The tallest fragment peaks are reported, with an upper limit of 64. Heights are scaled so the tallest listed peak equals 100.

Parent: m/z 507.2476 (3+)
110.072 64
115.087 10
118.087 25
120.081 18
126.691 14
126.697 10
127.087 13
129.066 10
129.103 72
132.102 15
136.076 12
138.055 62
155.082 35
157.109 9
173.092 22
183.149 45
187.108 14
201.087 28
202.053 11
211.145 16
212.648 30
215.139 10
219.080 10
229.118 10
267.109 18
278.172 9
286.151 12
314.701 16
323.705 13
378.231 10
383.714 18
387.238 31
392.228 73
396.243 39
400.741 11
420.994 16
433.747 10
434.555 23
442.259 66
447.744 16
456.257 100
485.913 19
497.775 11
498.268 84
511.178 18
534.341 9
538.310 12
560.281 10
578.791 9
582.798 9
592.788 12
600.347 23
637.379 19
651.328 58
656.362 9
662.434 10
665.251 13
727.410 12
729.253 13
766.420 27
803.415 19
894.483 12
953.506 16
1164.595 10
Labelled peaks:
118.087,y1 +V
534.341,y4 +RFL
662.434,y5 +K
396.243,y6^2+ +E
1164.595,y9 +EED
582.798,y9^2+
651.328,y10^2+ +H
434.555,y10^3+
219.080,b2 +AM(+15.99)
729.253,b6
387.238,y6-18^2+
155.082,b2-64
665.251,b6-64
485.913,precursor-64^3+
511.178,HEED internal
110.072,Imm-H
120.081,Imm-F
Sequences that fit:
  AM(+15.99)HEEDEKRFLV, very high
Modified residues: oxidation on M2
Elemental formula: C65H102N18O22S
Monoisotopic mass: 1518.7137 Da
Error: +4.8 ppm
Backbone bonds with an ion: 6 of 11
Protein: Exportin-1 (XPO1, O14980)
Protein positions: 507-518
Organism: Homo sapiens
Neutral mass: 1518.721 Da
Order taken from the database: A1-M2, E4-D6, R9-L11

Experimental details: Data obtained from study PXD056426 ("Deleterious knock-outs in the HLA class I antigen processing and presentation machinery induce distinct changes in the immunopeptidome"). Organism: Homo sapiens. The sample: strain: HAP1; material: cultured cells; extract: HLA class I immunopeptides (W6/32 immunoprecipitation). These peptides were analyzed without prior protease digestion. Mass spectrometer Q Exactive HF, fragmentation HCD.